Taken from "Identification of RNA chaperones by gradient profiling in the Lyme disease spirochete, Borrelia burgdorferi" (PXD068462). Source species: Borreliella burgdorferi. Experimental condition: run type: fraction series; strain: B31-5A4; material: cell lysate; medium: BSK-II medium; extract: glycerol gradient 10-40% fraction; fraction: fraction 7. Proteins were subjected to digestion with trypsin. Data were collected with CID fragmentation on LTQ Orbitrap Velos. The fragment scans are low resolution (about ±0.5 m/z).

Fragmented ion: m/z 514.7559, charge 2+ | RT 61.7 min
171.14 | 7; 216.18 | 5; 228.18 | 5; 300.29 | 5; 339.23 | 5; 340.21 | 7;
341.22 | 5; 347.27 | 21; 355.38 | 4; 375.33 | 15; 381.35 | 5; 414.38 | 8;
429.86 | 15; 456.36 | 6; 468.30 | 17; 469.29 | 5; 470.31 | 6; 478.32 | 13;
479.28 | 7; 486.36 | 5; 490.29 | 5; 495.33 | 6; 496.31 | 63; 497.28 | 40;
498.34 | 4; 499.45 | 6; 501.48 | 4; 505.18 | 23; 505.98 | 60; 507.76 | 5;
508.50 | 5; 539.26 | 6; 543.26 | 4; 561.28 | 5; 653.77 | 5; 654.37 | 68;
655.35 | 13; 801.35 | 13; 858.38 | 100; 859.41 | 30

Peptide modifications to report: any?
The answer is no.

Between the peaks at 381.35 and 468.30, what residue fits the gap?
The distance between the peaks is 86.95, which fits the residue mass of serine (S), 87.03.

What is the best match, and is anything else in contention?
GLGFDASSFK (0.99)

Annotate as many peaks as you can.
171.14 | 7 b2; 216.18 | 5 n/a; 228.18 | 5 b3; 300.29 | 5 n/a; 339.23 | 5 n/a; 340.21 | 7 n/a;
341.22 | 5 n/a; 347.27 | 21 a4; 355.38 | 4 n/a; 375.33 | 15 b4; 381.35 | 5 y3; 414.38 | 8 n/a;
429.86 | 15 y8++; 456.36 | 6 n/a; 468.30 | 17 y4; 469.29 | 5 y4 isotope; 470.31 | 6 n/a; 478.32 | 13 n/a;
479.28 | 7 n/a; 486.36 | 5 y9++; 490.29 | 5 b5; 495.33 | 6 n/a; 496.31 | 63 n/a; 497.28 | 40 n/a;
498.34 | 4 n/a; 499.45 | 6 n/a; 501.48 | 4 n/a; 505.18 | 23 n/a; 505.98 | 60 precursor-H2O++; 507.76 | 5 n/a;
508.50 | 5 n/a; 539.26 | 6 y5; 543.26 | 4 b6-H2O; 561.28 | 5 b6; 653.77 | 5 n/a; 654.37 | 68 y6;
655.35 | 13 y6 isotope; 801.35 | 13 y7; 858.38 | 100 y8; 859.41 | 30 y8 isotope

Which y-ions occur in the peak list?
y3, y4, y5, y6, y7, y8 and y9.